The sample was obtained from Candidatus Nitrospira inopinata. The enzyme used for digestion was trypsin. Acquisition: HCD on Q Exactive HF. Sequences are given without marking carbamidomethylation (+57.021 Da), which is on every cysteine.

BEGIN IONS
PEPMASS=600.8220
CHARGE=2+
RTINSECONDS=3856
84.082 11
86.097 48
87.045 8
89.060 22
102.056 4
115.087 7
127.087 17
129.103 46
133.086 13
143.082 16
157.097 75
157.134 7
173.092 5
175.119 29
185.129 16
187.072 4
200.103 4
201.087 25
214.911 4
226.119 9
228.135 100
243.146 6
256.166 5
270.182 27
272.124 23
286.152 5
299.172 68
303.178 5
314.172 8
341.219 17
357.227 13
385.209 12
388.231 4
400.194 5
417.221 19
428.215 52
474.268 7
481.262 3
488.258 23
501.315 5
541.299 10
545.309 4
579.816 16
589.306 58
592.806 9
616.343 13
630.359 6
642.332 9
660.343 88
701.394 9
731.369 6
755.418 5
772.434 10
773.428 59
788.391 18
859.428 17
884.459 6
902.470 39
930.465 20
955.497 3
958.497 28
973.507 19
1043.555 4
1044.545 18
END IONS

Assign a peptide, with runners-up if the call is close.
(+43.01)-LAAELATANQR (90%)

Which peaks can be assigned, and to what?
{"175.12": "y1", "303.18": "y2", "417.22": "y3", "488.26": "y4", "589.31": "y5", "660.34": "y6", "773.43": "y7", "902.47": "y8", "973.51": "y9", "1044.55": "y10", "157.10": "b1", "228.14": "b2", "299.17": "b3", "428.22": "b4", "541.30": "b5", "286.15": "y2-NH3", "400.19": "y3-NH3", "642.33": "y6-H2O", "755.42": "y7-H2O", "884.46": "y8-H2O", "955.50": "y9-H2O", "129.10": "a1", "115.09": "internal AA-CO", "143.08": "internal AA", "157.13": "internal LA-CO", "173.09": "internal AT", "185.13": "internal LA", "201.09": "internal AE", "272.12": "internal AAE", "314.17": "internal AEL", "385.21": "internal AAEL", "86.10": "imm(L/I)", "102.06": "imm(E)"}

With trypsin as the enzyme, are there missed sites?
None present.